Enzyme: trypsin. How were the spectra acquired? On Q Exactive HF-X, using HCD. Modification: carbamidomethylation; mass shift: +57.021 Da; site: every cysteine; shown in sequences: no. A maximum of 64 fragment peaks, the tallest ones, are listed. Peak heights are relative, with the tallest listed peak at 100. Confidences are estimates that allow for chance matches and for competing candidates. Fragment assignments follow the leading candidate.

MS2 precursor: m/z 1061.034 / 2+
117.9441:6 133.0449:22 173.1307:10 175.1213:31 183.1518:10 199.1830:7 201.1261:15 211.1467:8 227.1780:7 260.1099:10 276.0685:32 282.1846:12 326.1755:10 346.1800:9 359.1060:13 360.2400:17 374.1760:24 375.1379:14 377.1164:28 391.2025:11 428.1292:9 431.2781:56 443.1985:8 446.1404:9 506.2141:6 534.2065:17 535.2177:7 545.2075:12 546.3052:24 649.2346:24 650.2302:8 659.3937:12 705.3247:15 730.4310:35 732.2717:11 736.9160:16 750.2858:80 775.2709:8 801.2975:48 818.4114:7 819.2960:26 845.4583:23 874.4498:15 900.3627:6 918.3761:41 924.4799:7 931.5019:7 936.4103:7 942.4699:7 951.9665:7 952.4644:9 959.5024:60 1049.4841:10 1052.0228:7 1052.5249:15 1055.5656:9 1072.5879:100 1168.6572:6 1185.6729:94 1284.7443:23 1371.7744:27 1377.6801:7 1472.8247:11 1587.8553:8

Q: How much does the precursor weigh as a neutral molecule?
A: Multiplying (m/z − 1.00728) by 2 gives a neutral mass of 2120.053 Da.

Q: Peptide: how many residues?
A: 19 residues in total.

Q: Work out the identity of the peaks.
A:
m/z 175.1213: y1
m/z 360.2400: y3
m/z 431.2781: y4
m/z 546.3052: y5
m/z 659.3937: y6
m/z 730.4310: y7
m/z 845.4583: y8
m/z 959.5024: y9
m/z 1072.5879: y10
m/z 1185.6729: y11
m/z 1284.7443: y12
m/z 1371.7744: y13
m/z 1472.8247: y14
m/z 736.9160: y14++
m/z 1587.8553: y15
m/z 874.4498: y16++
m/z 374.1760: b3
m/z 534.2065: b4
m/z 649.2346: b5
m/z 750.2858: b6
m/z 942.4699: y9-NH3
m/z 1055.5656: y10-NH3
m/z 1168.6572: y11-NH3
m/z 732.2717: b6-H2O
m/z 918.3761: b8-H2O
m/z 346.1800: a3
m/z 506.2141: a4
m/z 1052.0228: parent-H2O++
m/z 1052.5249: parent-NH3++
m/z 199.1830: internal-IL-CO
m/z 227.1780: internal-IL
m/z 260.1099: internal-VC
m/z 276.0685: internal-CD
m/z 359.1060: internal-CDT-H2O
m/z 375.1379: internal-VCD
m/z 377.1164: internal-CDT
m/z 133.0449: imm(C(cam))

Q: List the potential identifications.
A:
1. [Gln->pyro-Glu]-QYVCDTSVILNDALDAGKR, 99%

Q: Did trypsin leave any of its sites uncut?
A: No cut occurred after K18, so the count is 1.

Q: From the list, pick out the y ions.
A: y1, y3, y4, y5, y6, y7, y8, y9, y10, y11, y12, y13, y14, y15 and y16.

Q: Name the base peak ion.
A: Peak m/z 1072.5879 -> y10: the last 10 residues (LNDALDAGKR), charge 1+.